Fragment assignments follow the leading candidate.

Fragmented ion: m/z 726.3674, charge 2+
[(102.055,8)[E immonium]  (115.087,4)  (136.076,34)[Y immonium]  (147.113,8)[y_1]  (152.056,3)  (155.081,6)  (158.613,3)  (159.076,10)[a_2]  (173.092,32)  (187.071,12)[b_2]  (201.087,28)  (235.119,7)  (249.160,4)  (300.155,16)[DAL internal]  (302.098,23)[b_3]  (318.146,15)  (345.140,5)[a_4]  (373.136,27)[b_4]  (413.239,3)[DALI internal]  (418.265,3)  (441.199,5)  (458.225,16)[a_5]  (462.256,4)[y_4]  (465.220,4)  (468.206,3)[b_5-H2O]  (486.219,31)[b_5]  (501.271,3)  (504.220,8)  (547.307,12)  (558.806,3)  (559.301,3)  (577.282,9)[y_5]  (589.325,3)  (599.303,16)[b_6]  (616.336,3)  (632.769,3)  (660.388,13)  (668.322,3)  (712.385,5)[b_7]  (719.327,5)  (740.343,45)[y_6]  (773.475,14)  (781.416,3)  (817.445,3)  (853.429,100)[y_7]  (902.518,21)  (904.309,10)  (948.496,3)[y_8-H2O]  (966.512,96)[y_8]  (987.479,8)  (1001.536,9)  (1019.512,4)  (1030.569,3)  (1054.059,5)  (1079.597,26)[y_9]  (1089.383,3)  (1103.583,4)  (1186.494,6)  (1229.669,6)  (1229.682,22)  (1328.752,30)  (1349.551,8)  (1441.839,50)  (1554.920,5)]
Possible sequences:
1) GEDALIIYDDLSK (0.99)
Modified residues: none | Molecular formula: C64H102N14O24 | Calculated mass: 1450.7191 Da | Precursor error: +0.8 ppm | Explained intensity: 56% | Bonds covered: 9 of 12 | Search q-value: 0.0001 | Taxon: Escherichia coli | Residues whose order the peaks leave open: G1-E2, D10-S12

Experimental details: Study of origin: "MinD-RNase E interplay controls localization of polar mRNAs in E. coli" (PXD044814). Organism(s): Escherichia coli. Sample conditions: strain: chi1488 (minicell-producing); material: minicells (cell poles); extract: anti-GFP pull-down of MS2-GFP-bound RNA, on-bead tryptic digest. Digestion of the proteins employed trypsin. The instrument used was Q Exactive Plus. Multiply charged fragments may be listed at their singly charged m/z, since the data were charge-deconvoluted.